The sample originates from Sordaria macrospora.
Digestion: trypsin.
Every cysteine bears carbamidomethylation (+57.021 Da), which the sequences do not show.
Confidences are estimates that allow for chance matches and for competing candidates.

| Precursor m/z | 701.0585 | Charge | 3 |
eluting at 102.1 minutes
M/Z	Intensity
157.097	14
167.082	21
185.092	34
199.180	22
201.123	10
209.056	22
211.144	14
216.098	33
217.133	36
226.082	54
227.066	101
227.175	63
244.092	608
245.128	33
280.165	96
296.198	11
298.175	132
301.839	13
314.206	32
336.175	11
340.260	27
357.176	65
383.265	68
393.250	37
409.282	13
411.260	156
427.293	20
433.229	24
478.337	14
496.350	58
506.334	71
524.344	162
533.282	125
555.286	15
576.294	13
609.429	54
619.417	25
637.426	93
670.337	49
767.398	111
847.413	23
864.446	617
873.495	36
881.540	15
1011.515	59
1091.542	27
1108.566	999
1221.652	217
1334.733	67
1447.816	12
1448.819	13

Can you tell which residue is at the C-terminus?
The residue is arginine (R).

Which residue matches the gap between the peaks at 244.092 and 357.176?
Observed difference: 113.084. Matching residue: leucine or isoleucine (L/I). Residue mass: 113.084.

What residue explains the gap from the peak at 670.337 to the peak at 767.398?
A difference of 97.061 is observed; it matches proline (P), residue mass 97.053.

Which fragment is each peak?
  157.097 int PS-CO
  167.082 int PS-H2O
  185.092 int PS
  199.180 int LL-CO
  201.123 int SL
  211.144 int LP
  216.098 a2
  217.133 int PF-CO
  226.082 b2-H2O
  227.066 b2-NH3
  227.175 int LL
  244.092 b2
  245.128 int PF
  280.165 int LPS-H2O
  296.198 int SLL-H2O
  298.175 int LPS
  314.206 int SLL
  340.260 int LLL
  357.176 b3
  411.260 int LPSL
  427.293 int SLLL
  524.344 int PSLLL
  533.282 y4
  576.294 int PFPPH
  637.426 int PSLLLL
  670.337 y5
  767.398 y6
  847.413 y7-NH3
  864.446 y7
  1011.515 y8
  1091.542 y9-NH3
  1108.566 y9
  1221.652 y10
  1334.733 y11
  1447.816 y12
  1448.819 y12 isotope

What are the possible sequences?
- DQLPSLLLLPFPPHPFNR - 0.99

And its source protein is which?
Pantetheine-phosphate adenylyltransferase family protein (SMACR_07437, A0A8S8ZP80), residues 10 to 27.

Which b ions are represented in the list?
b2 and b3.